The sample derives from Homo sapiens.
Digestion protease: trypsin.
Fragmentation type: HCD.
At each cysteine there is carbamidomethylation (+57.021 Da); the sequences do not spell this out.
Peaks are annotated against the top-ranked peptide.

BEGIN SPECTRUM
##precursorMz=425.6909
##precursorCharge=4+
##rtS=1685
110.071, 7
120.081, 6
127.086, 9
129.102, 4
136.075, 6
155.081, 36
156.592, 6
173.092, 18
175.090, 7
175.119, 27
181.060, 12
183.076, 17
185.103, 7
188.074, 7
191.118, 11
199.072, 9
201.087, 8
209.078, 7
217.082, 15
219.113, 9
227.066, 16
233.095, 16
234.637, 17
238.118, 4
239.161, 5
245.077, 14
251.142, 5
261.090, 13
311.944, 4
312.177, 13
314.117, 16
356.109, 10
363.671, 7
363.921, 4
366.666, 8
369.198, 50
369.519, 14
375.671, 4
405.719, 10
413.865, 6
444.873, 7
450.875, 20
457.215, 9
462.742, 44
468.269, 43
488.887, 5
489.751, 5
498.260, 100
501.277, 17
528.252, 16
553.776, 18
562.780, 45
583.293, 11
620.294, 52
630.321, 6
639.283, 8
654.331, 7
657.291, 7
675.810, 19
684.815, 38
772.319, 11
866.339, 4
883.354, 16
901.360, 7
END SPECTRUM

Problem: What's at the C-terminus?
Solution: Residue: arginine (R).

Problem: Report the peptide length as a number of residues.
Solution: 15 residues.

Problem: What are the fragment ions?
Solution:
- 175.119: y1 +R
- 312.177: y2 +H
- 156.592: y2²⁺
- 369.198: y3 +G
- 185.103: y3²⁺
- 468.269: y4 +V
- 234.637: y4²⁺
- 583.293: y5 +D
- 654.331: y6 +A
- 405.719: y7²⁺ +R
- 462.742: y8²⁺ +N
- 498.260: y9²⁺ +A
- 562.780: y10²⁺ +E
- 620.294: y11²⁺ +D
- 413.865: y11³⁺
- 684.815: y12²⁺ +E
- 375.671: y13⁴⁺ +M
- 201.087: b2 +EA
- 489.751: y9-NH3²⁺
- 553.776: y10-H2O²⁺
- 675.810: y12-H2O²⁺
- 183.076: b2-H2O
- 314.117: b3-H2O
- 173.092: a2
- 217.082: internal ED-CO
- 227.066: internal ED-H2O
- 233.095: internal ME-CO
- 245.077: internal ED
- 261.090: internal ME
- 457.215: internal NRAD
- 110.071: immonium H

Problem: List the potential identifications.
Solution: EAMEDEANRADVGHR
Assignment confidence: 99%
Lower-ranked matches: none found